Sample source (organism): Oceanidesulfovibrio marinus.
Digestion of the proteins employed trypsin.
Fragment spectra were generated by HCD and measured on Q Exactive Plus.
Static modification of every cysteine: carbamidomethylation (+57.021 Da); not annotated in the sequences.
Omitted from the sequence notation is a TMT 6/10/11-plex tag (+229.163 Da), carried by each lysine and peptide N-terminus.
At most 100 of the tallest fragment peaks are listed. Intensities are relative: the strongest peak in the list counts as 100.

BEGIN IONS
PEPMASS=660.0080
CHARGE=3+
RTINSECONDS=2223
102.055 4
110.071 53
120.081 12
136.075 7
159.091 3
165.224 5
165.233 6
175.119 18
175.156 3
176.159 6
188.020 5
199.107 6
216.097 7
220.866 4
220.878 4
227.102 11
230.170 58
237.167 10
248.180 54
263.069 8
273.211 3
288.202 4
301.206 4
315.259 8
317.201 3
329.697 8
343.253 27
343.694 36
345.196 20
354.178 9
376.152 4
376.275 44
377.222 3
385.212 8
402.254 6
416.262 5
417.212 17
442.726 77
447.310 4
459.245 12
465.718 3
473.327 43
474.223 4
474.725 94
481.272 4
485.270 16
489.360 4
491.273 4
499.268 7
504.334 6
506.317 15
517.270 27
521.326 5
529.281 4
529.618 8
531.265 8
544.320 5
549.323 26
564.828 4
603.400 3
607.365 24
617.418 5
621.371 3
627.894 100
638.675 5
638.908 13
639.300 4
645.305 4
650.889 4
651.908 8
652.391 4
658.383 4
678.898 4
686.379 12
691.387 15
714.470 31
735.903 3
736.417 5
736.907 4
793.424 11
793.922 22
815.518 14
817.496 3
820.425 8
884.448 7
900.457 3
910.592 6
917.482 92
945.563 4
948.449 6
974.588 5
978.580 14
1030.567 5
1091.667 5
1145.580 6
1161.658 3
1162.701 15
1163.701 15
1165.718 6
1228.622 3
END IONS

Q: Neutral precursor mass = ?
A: 1977.002 Da, which is the difference m/z − 1.00728 multiplied by 3.

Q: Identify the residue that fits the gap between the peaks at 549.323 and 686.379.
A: A residue mass of 137.059, that of histidine (H), matches the observed gap of 137.056.

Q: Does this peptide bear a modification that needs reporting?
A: Yes. Modification list: oxidation on M5.

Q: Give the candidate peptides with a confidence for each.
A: ATFHM(+15.99)DIPEFQGALR
Probability correct: 0.99
Competing matches: none in contention

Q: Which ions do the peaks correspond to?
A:
  175.119 y1
  288.202 y2
  416.262 y4
  544.320 y5
  691.387 y6
  820.425 y7
  917.482 y8
  459.245 y8²⁺
  1030.567 y9
  301.206 b1
  402.254 b2
  549.323 b3
  686.379 b4
  343.694 b4²⁺
  417.212 b5²⁺
  948.449 b6
  474.725 b6²⁺
  531.265 b7²⁺
  900.457 y8-NH3
  1228.622 y11-CH4SO
  884.448 b6-CH4SO
  465.718 b6-H2O²⁺
  273.211 a1
  521.326 a3
  658.383 a4
  638.675 precursor-CH4SO³⁺
  376.152 internal M(+15.99)DI
  102.055 imm(E)
  110.071 imm(H)
  120.081 imm(F)
  230.170 intact tag
Probably mixed in: LYTPLQK/2 at m/z 660.92, with y1 376.275, y2 504.334, b2 506.317, b3 607.365, y3 617.418, y4 714.470, y5 815.518, b5 817.496, b6 945.563, y6 978.580